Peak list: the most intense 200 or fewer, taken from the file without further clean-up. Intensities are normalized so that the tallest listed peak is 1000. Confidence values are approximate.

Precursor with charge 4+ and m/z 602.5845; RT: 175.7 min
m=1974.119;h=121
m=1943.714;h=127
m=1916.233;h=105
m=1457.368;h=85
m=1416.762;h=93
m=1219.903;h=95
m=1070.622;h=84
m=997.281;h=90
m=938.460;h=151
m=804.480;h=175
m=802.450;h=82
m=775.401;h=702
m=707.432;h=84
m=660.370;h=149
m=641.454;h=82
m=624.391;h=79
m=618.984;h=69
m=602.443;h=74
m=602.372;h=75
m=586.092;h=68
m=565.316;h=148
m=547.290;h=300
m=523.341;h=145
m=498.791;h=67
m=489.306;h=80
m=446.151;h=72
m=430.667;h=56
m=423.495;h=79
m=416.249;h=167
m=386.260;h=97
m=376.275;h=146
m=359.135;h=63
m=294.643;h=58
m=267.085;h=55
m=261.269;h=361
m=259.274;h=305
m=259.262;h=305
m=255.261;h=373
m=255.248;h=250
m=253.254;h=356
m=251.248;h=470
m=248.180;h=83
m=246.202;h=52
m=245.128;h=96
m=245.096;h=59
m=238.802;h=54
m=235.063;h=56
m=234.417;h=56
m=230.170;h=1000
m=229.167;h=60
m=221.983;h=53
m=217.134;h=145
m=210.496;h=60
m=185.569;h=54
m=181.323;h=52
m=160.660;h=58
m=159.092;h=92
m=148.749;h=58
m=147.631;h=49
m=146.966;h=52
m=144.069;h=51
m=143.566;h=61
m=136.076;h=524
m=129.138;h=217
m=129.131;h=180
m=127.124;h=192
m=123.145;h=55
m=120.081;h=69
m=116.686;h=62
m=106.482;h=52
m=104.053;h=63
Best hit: (+229.16)-WMLDYLMK(+229.16)PM(+15.99)TFK(+229.16) - moderate; or (+229.16)-WMLDYLM(+15.99)K(+229.16)PMTFK(+229.16) - very weak
From protein: Vitellogenin (MGAL_10B083961, A0A8B6F3S5); Organism: Mytilus galloprovincialis; Observed mass: 2406.309 Da
Assignments under the best match: 104.053 [immonium M]; 120.081 [immonium F]; 127.124 [reporter]; 129.131 [reporter]; 129.138 [reporter]; 136.076 [immonium Y]; 159.092 [immonium W]; 230.170 [intact tag]; 376.275 [y1]; 416.249 [b1]; 523.341 [y2]; 547.290 [b2]; 624.391 [y3]; 660.370 [b3]; 707.432 [y4-CH4SO]; 775.401 [b4]; 804.480 [y5-CH4SO]; 938.460 [b5]

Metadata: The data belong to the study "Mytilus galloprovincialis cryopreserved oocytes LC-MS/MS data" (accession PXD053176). The origin of the sample is Mytilus galloprovincialis. Conditions of this sample: material: oocytes; multiplexed conditions: seawater control, DMSO 1.5 M, ethylene glycol 1.5 M, each cryoprotectant with flash freezing or monitored slow freezing; fraction: 8. Digest: trypsin. Instrument of acquisition: LTQ Orbitrap Elite.